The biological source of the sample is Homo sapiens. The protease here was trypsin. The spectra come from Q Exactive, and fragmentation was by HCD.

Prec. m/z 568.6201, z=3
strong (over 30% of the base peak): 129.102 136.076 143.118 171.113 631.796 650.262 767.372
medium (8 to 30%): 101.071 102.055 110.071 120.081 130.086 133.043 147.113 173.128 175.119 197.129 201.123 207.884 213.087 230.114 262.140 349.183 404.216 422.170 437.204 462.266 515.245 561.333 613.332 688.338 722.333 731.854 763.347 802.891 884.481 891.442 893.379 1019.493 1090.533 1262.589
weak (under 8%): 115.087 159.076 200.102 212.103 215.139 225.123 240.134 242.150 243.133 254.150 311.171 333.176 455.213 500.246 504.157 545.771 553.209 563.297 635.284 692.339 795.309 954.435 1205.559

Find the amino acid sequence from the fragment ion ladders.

With a charge of 3+, the precursor at m/z 568.6201 amounts to 1702.838 Da as a neutral molecule.

y-ion ladder, read starting at the C-terminus, from H2O plus a proton (19.018):
y1 147.113: +128.095 = K
y2 262.140: +115.027 = D
y3 422.170: +160.030 = C(+57.02)
y4 553.209: +131.039 = M
y5 650.262: +97.053 = P
y6 763.347: +113.085 = L/I
y7 891.442: +128.095 = K
y8 1019.493: +128.051 = Q
y9 1090.533: +71.040 = A
y10 1205.559: +115.026 = a mass that would fit D
y11 1262.589: +57.030 = G
Step from the last y ion to MH+: 441.26 = an unassigned stretch

b fragments, read from the N-terminus, starting with one proton (1.007):
b2 171.113: +170.106 = a gap (could be A + V, or G + L/I, in either order)
b3 242.150: +71.037 = A

Between the cleavages of b 242.150 and y 1262.589, by the precursor mass: 200.11 = a gap (could be L/I + S, or T + V, in either order)

Together the steps give <gap 170.106>A<gap 200.11>G<gap 115.026>AQKLPMC[+57.0215]DK, with each open stretch written as its mass. Each L may be isoleucine.

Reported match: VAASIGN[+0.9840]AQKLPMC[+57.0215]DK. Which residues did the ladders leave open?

The gap of 170.106 is VA, calculated 170.106.
The gap of 200.11 is SI, calculated 200.116.
The gap of 115.026 is N[+0.9840], calculated 115.027.
The whole peptide comes to 1702.838 Da, against 1702.838 measured.

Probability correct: 98%
Matched peaks:
Imm-Q: 101.071
y1-H2O: 129.102
y1-NH3: 130.086
Imm-C(cam): 133.043
a2: 143.118
y1: 147.113
int. AS: 159.076
b2: 171.113
int. SI-CO: 173.128
int. AQ: 200.102
int. SI: 201.123
int. AAS-H2O: 212.103
int. AAS: 230.114
b3: 242.150
y2: 262.140
b4-H2O: 311.171
y3: 422.170
int. PMC[+57.0215]D: 504.157
y9^2: 545.771
y4: 553.209
y11^2: 631.796
y5: 650.262
y12^2: 688.338
y13^2: 731.854
y6: 763.347
y14^2: 767.372
y15^2: 802.891
y7: 891.442
y8: 1019.493
y9: 1090.533
y10: 1205.559
y11: 1262.589